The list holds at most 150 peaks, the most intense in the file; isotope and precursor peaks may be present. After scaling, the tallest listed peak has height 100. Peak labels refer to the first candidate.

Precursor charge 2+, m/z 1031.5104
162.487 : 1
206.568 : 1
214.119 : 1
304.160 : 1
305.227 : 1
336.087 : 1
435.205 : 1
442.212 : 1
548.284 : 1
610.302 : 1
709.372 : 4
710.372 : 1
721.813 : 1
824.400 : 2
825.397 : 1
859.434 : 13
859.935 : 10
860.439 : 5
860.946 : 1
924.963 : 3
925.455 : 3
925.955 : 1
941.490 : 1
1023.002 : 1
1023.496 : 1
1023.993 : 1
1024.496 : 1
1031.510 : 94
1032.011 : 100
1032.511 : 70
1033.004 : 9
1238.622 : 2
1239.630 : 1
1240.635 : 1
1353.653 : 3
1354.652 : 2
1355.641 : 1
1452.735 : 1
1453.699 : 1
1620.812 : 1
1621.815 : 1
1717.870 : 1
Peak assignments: 304.160 (y2 +ER), 435.205 (y3 +M), 548.284 (y4 +L), 941.490 (y7 +FFV), 1238.622 (y10 +PAE), 1353.653 (y11 +D), 1452.735 (y12 +V), 1620.812 (y14 +PA), 1717.870 (y15 +P), 859.434 (y15++), 924.963 (y16++ +M), 214.119 (b2 +VN), 442.212 (b4 +MP), 610.302 (b6 +PA), 709.372 (b7 +V), 824.400 (b8 +D), 1023.002 (prec-NH3++), 1031.510 (prec++), 710.372 (b7 isotope), 825.397 (b8 isotope), 859.935 (y15++ isotope), 860.439 (y15++ 2nd isotope), 860.946 (y15++ 3rd isotope), 1023.496 (prec-NH3++ isotope), 1023.993 (prec-NH3++ 2nd isotope), 1024.496 (prec-NH3++ 3rd isotope), 1032.011 (prec++ isotope), 1032.511 (prec++ 2nd isotope), 1033.004 (prec++ 3rd isotope), 1239.630 (y10 isotope), 1240.635 (y10 2nd isotope), 1354.652 (y11 isotope), 1621.815 (y14 isotope)
Hits:
* VNMPPAVDPAEFFVLMER: 99%
Modifications: none | Formula: C94H144N22O26S2 | Calculated mass: 2061.0064 Da | Precursor mass error: -0.1 ppm | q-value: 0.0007 | Source protein: Small ribosomal subunit protein mS26 (MRPS26, Q9BYN8) | Protein positions: 42-59

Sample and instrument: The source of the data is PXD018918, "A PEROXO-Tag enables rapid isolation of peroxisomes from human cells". Taxonomy: Homo sapiens. S-Trap digestion with trypsin; pooled whole-cell or IP peptides fractionated by basic reversed-phase HPLC; nano-LC on C18 with Q Exactive HF-X, top-20 data-dependent acquisition for spectral libraries. Experimental condition: strain: HEK293T; material: whole-cell lysate; extract: none (whole-cell digest); pool: Control-PEROXO and HA-PEROXO cells combined, high pH fractionated. Protease for the digest: trypsin. MS/MS acquired on Q Exactive HF-X.